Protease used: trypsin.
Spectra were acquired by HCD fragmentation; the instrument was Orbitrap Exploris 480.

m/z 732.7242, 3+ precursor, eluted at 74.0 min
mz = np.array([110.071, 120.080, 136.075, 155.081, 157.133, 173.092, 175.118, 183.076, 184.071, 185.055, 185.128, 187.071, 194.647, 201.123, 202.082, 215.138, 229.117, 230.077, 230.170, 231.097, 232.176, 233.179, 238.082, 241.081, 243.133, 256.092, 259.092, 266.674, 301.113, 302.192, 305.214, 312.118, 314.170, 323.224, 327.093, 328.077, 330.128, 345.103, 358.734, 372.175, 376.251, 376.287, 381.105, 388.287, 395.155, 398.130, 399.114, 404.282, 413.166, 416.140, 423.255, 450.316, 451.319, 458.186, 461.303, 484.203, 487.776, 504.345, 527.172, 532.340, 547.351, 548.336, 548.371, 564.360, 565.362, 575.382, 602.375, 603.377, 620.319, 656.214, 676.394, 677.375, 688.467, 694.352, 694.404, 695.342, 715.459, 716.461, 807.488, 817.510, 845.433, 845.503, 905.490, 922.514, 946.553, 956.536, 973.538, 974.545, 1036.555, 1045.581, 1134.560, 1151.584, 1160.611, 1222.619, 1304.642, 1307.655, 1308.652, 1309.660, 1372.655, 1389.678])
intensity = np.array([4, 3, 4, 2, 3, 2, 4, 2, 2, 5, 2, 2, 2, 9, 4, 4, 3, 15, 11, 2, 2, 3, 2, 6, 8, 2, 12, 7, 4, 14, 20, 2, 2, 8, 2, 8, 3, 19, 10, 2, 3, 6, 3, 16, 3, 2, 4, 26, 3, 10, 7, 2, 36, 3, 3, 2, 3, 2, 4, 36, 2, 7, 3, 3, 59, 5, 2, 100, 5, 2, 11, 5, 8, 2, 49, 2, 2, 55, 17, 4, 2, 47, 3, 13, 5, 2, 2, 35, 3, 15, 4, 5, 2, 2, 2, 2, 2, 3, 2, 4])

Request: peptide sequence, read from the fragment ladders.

The precursor at m/z 732.7242 with charge 3+ has a neutral mass of 2195.151 Da.

y ions in order from the C-terminus, measured from water plus a proton (19.018):
y1 451.319: +432.301 = K(+304.21)
y2 565.362: +114.043 = N
y3 694.404: +129.042 = E
y4 807.488: +113.084 = L/I
y5 922.514: +115.026 = D
y6 1036.555: +114.041 = N
y7 1151.584: +115.029 = maybe D
y8 1222.619: +71.035 = A
MH+ exceeds the last y ion by 973.54, corresponding to unidentified residues

Reading the b ions from the N-terminus, with a proton (1.007) as the start:
b1 404.282: +403.275 = V with the terminal +304.21
b2 532.340: +128.058 = Q
b3 603.377: +71.037 = A
b4 716.461: +113.084 = L/I
b5 845.503: +129.042 = E
b6 974.545: +129.042 = E
b7 1045.581: +71.036 = A
b8 1160.611: +115.030 = maybe D
b10 1389.678: +229.067 = a gap that could be D + N

Combined: (+304.21)-VQALEEA[115.030]NDLENK(+304.21). These steps give only the mass of each gap. Each L may be isoleucine.

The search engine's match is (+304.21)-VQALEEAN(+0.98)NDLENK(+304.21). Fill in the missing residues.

115.030: N(+0.98), 115.027 by calculation
Calculated mass 2195.157 Da; observed 2195.151 Da.

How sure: 95%
Peaks accounted for: internal AL-28 157.13, internal AL 185.13, internal AN(+0.98) 187.07, internal DL-28 201.12, internal N(+0.98)N-28 202.08, internal LE-28 215.14, internal DL 229.12, internal N(+0.98)N 230.08, internal EE-28 231.10, internal EE-18 241.08, internal LE 243.13, internal EE 259.09, internal AN(+0.98)N 301.11, tag ion 305.21, internal EEA-18 312.12, internal ALE 314.17, internal EEA 330.13, internal N(+0.98)ND 345.10, internal LEE 372.18, a1 376.29, b1 404.28, internal AN(+0.98)ND 416.14, y1 451.32, internal N(+0.98)NDL 458.19, a2 504.35, b2 532.34, y2-18 547.35, y2-17 548.34, y2 565.36, a3 575.38, b3 603.38, y3-18 676.39, y3-17 677.38, a4 688.47, y3 694.40, b4 716.46, y4 807.49, a5 817.51, b5 845.50, y5-17 905.49, y5 922.51, a6 946.55, b6-18 956.54, b6 974.55, y6 1036.56, b7 1045.58, y7-17 1134.56, y7 1151.58, b8 1160.61, y8 1222.62, b10-17 1372.66, b10 1389.68